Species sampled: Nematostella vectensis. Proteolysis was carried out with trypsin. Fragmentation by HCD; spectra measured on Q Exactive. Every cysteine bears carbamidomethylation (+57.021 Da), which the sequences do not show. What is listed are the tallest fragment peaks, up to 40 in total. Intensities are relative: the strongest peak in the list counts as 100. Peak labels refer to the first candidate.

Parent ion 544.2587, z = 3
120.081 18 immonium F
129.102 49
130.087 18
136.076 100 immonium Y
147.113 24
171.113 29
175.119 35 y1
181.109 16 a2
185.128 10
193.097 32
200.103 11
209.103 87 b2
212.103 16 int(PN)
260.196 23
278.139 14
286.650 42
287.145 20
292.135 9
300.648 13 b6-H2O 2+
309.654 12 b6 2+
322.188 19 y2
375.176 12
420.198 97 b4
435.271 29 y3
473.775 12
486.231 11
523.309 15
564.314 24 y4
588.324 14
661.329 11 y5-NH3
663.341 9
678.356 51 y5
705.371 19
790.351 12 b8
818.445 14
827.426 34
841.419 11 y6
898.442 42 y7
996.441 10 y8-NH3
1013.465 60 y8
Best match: HAPNPTDGYNEIFR
How sure: 0.99
Elemental formula: C72H103N21O23 | Precursor mass error: +0.4 ppm | Backbone bonds with an ion: 10 of 13 | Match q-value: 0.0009 | Organism: Nematostella vectensis | Peptide ends: one end was not made by the enzyme